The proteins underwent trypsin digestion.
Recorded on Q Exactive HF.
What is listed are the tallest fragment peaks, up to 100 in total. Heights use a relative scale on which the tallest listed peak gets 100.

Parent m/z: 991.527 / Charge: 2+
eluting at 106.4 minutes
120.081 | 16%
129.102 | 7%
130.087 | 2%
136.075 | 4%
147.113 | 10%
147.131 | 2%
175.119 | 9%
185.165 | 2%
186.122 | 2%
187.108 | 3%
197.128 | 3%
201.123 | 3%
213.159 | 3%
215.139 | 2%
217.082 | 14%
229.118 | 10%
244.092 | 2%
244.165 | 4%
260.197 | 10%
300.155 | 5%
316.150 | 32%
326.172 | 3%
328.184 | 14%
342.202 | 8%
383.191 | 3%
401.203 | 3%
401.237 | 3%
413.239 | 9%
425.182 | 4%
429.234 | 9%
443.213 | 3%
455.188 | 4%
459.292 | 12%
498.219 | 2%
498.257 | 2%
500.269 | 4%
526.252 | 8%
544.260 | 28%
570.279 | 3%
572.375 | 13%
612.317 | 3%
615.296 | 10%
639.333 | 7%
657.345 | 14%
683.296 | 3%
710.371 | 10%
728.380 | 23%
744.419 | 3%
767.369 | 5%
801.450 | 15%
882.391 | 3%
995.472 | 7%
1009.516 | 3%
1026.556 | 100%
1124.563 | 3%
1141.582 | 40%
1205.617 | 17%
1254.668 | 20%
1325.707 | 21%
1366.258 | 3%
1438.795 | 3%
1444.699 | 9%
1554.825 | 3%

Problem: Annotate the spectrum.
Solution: 147.113 y1+, 260.197 y2+, 459.292 y4+, 572.375 y5+, 744.419 y7+, 801.450 y8+, 1026.556 y10+, 1141.582 y11+, 1254.668 y12+, 1325.707 y13+, 1438.795 y14+, 217.082 b2+, 316.150 b3+, 429.234 b4+, 544.260 b5+, 657.345 b6+, 728.380 b7+, 129.102 y1-H2O+, 130.087 y1-NH3+, 1124.563 y11-NH3+, 526.252 b5-H2O+, 639.333 b6-H2O+, 710.371 b7-H2O+, 401.237 a4+, 185.165 internal VL-CO, 201.123 internal LD-CO, 213.159 internal VL, 229.118 internal LD, 300.155 internal DLA, 326.172 internal IDP, 328.184 internal DVL, 342.202 internal LDL, 413.239 internal LDLA, 443.213 internal DVLD, 455.188 internal PQGGD

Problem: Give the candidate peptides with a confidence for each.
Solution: TDVLDLAIDPQGGDIAQLK [very strong, 99%]

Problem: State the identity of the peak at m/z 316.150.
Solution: It is b3+ at m/z 316.150: the first 3 residues (TDV), charge 1+.

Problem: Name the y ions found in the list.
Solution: y1, y2, y4, y5, y7, y8, y10, y11, y12, y13 and y14.

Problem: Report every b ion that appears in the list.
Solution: b2, b3, b4, b5, b6 and b7.

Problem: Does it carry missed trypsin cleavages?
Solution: It has none.